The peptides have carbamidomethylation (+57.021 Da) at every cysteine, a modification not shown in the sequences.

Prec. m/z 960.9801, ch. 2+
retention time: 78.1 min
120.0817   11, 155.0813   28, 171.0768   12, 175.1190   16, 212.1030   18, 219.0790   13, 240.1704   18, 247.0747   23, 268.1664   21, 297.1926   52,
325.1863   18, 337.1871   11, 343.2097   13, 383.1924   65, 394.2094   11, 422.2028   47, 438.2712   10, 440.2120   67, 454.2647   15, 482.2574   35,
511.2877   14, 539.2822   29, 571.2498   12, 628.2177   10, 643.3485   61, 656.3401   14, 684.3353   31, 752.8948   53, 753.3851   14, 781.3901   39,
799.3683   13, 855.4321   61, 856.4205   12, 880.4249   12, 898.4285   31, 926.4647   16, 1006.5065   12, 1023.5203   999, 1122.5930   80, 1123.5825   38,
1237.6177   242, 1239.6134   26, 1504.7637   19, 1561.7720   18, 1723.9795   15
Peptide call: N[Deamidated]MIGPGIDVPAPDVNTGPR
Certainty: near certain, 98%
Lower-ranked matches: n/a
Modifications: deamidation on N1
Formula: C82H133N23O28S
Calculated mass: 1919.9411 Da
Precursor error: +2.4 ppm
Neutral mass: 1919.946 Da
Peak annotations:
155.0813 → internal GP
175.1190 → y1
212.1030 → internal GPG
219.0790 → a2
247.0747 → b2
268.1664 → internal IGP
325.1863 → internal IGPG
383.1924 → internal PGID
482.2574 → internal PGIDV
571.2498 → b6
643.3485 → y6
656.3401 → a7
684.3353 → b7
752.8948 → y15++
781.3901 → y16++
799.3683 → b8
855.4321 → y8
880.4249 → b9-H2O
898.4285 → b9
926.4647 → y9
1006.5065 → y10-NH3
1023.5203 → y10
1122.5930 → y11
1237.6177 → y12
1504.7637 → y15
1561.7720 → y16

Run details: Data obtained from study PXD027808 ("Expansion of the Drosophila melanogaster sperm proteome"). Material from Drosophila melanogaster was analysed. The sample: strain: w1118; material: sperm from seminal vesicles; time: 7 days old; medium: cornmeal medium. Protease for the digest: trypsin. The measurements were made on Q Exactive.